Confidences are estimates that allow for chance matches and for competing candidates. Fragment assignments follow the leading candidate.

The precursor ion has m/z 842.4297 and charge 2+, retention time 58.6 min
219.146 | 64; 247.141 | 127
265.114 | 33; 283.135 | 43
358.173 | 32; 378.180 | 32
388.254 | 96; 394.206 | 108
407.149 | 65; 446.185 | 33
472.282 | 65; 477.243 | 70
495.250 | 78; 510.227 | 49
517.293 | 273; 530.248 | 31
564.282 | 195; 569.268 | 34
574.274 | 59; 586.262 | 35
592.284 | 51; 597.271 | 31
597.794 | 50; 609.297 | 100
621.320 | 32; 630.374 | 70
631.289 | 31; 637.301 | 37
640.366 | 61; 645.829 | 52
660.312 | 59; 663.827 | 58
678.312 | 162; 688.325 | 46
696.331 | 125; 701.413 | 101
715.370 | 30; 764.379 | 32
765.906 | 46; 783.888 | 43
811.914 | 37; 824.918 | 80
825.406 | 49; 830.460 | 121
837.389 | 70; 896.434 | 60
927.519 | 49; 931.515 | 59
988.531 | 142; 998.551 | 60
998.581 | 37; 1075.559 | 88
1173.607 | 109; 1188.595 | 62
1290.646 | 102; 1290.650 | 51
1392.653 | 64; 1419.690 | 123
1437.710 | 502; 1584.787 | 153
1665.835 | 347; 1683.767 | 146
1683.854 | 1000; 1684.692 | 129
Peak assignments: prec (1683.854); y14 (1437.710); y5 (517.293); b6-H2O (678.312); y15 (1584.787); y10 (988.531); b2 (247.141); b6 (696.331); y14-H2O (1419.690); y8 (830.460); b3 (394.206); y7 (701.413); b5 (609.297); y4 (388.254); y11 (1075.559); b4 (495.250); y6 (630.374); b8-NH3 (837.389); b4-H2O (477.243); a2 (219.146); y9 (931.515); y13^2 (645.829); b5-NH3 (592.284); y13 (1290.650); y15-H2O^2 (783.888); y13-NH3^2 (637.301)
Assignment: VFFTNSGTEAIEGAIK [99%]
Modifications: none
Elemental formula: C76H118N18O25
Calculated monoisotopic mass: 1682.8516 Da
Precursor error: -4.0 ppm
Share of listed intensity explained: 61%
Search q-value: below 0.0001
Neutral mass: 1682.845 Da
Order not shown by the fragments: G13-K16

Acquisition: The proteins underwent trypsin digestion.